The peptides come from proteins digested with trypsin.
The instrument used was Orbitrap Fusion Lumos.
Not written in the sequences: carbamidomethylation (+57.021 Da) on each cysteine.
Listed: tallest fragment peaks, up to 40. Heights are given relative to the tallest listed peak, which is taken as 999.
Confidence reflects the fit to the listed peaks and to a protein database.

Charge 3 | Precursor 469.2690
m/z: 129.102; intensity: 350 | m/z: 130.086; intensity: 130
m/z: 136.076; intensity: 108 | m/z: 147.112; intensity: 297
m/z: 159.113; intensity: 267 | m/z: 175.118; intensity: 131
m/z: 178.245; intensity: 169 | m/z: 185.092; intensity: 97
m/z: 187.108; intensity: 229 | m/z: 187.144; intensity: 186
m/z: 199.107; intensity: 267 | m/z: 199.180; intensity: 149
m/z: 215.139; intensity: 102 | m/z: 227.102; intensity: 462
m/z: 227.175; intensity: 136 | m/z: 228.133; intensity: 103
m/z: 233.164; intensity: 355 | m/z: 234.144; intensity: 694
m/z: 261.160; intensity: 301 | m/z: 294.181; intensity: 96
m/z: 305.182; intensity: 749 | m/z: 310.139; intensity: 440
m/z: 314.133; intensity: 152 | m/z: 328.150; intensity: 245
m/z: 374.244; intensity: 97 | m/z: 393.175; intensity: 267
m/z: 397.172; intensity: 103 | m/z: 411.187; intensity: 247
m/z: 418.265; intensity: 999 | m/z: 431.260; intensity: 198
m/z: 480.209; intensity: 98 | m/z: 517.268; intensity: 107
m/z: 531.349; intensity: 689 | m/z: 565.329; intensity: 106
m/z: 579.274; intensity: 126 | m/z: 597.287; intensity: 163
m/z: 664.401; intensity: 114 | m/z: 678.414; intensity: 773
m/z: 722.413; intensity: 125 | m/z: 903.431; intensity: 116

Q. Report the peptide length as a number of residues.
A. 13 amino acid residues.

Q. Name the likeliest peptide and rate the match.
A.
1. VSPETTLFIIASK (very high)

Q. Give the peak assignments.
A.
* 147.112 = y1
* 234.144 = y2
* 305.182 = y3
* 418.265 = y4
* 531.349 = y5
* 678.414 = y6
* 187.108 = b2
* 129.102 = y1-H2O
* 130.086 = y1-NH3
* 597.287 = b6-H2O
* 159.113 = a2
* 185.092 = int(SP)
* 187.144 = int(TL-CO)
* 199.107 = int(PE-CO)
* 199.180 = int(II-CO)
* 215.139 = int(TL)
* 227.102 = int(PE)
* 227.175 = int(II)
* 233.164 = int(LF-CO)
* 261.160 = int(LF)
* 310.139 = int(PET-H2O)
* 314.133 = int(SPE)
* 328.150 = int(PET)
* 374.244 = int(LFI)

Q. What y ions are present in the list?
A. y1, y2, y3, y4, y5 and y6.

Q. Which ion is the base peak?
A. The ion y4 accounts for m/z 418.265: the last 4 residues (IASK), charge 1+.

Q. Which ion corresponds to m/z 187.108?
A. The ion b2 accounts for m/z 187.108: the first 2 residues (VS), charge 1+.